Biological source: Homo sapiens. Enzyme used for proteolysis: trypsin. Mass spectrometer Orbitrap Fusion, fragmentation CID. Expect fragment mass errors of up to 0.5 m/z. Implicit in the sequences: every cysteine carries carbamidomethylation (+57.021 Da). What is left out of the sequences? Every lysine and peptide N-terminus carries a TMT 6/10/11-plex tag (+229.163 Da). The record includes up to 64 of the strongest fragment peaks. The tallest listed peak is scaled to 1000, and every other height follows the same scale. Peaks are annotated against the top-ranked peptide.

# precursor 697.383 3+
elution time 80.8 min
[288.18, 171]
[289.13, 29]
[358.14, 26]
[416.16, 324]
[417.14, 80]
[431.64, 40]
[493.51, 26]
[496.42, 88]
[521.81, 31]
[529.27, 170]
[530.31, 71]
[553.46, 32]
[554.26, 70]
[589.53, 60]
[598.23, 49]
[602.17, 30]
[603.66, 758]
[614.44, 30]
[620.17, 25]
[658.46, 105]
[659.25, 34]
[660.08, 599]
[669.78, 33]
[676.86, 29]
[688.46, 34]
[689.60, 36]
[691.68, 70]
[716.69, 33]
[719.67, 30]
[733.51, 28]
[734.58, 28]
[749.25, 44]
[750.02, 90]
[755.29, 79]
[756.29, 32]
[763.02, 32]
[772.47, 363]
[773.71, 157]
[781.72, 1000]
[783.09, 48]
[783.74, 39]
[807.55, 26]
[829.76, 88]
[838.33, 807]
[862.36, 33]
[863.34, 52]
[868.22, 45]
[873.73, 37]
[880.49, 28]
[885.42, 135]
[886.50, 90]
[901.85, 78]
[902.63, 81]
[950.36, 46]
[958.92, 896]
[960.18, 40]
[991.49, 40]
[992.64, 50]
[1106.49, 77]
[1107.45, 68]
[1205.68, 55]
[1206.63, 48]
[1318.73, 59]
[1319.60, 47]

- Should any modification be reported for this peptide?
  Modifications to report: none.

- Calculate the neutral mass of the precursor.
  Using (m/z − 1.00728) × 3, the mass is 2089.127 Da.

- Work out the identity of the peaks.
  288.18: y2, 416.16: y3, 417.14: y3 isotope, 496.42: b7^2, 529.27: y4, 530.31: y4 isotope, 603.66: b9^2, 658.46: y5, 660.08: b10^2, 749.25: b5, 772.47: y6, 781.72: b12^2, 838.33: b13^2, 862.36: b6, 885.42: y7, 886.50: y7 isotope, 902.63: y15^2, 958.92: b15^2, 991.49: b7, 1106.49: b8, 1107.45: b8 isotope, 1205.68: b9, 1206.63: b9 isotope, 1318.73: b10, 1319.60: b10 isotope

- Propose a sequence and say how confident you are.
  {"GDVTFLEDVLNEIQLR": 0.99}